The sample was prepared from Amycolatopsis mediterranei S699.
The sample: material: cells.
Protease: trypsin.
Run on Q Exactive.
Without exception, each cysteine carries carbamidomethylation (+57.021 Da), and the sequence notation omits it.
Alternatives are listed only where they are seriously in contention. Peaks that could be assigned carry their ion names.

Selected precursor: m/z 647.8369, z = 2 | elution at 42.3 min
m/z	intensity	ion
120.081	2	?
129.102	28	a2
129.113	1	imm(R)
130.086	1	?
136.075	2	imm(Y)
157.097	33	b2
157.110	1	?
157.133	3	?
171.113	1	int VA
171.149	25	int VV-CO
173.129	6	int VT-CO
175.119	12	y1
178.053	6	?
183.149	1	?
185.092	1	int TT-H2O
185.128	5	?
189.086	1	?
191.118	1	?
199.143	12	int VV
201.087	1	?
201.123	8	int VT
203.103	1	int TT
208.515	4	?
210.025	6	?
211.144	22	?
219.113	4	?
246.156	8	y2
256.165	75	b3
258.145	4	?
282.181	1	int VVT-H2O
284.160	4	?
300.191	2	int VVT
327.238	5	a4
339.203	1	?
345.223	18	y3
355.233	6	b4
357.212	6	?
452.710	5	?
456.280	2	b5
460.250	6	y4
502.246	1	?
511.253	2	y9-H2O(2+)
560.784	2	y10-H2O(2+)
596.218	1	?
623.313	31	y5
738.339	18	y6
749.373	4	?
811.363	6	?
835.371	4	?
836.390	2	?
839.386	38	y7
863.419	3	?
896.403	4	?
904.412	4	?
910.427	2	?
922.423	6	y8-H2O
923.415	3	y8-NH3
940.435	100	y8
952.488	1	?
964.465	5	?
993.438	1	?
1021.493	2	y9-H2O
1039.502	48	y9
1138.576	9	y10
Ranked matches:
1) GVVVTTDYDVAR, 99%
Precursor mass error: +2.1 ppm
Share of listed intensity explained: 81%
Cleavages seen: 10 of 11
Protein's organism: Amycolatopsis mediterranei
Precursor neutral mass: 1293.659 Da